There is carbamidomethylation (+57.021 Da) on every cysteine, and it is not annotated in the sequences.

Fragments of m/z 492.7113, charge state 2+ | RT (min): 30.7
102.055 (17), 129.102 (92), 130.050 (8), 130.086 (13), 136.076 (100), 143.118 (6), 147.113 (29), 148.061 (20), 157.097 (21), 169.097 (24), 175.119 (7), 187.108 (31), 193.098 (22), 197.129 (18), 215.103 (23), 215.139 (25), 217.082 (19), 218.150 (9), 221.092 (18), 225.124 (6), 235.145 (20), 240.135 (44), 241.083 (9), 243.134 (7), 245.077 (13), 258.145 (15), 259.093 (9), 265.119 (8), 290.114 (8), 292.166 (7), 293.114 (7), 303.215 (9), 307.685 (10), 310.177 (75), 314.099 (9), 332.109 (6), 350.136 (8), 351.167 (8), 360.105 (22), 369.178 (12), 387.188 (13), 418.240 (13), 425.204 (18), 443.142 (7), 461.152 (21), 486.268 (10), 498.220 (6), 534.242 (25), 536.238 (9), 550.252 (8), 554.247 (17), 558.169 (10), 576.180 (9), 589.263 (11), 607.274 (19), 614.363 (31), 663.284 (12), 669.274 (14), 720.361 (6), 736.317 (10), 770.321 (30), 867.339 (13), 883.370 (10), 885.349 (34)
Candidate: VDTDEDYK, probability 0.99
Mass error: -0.3 ppm; Matched intensity: 50%; Bond coverage: 7 of 7; Source protein: Methyltransferase, YaeB family (virR, D5RDS0)
Matched peaks:
immonium Y	136.076
y1-H2O	129.102
y2	310.177
y7	885.349
a2	187.108
y6	770.321
y1	147.113
b2	215.103
int. DED	360.105
int. DTDE	461.152
y3	425.204
immonium E	102.055
y4	554.247
y5	669.274
y7-H2O	867.339
y1-NH3	130.086
y4-H2O	536.238
int. DTD-H2O	314.099
y2-H2O	292.166
int. DTD	332.109

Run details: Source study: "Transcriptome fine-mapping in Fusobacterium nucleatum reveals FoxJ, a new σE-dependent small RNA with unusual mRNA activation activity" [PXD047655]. The sample originates from Fusobacterium nucleatum subsp. nucleatum ATCC 23726. Digestion protease: trypsin. MS2 spectra: HCD, acquired on Orbitrap Fusion.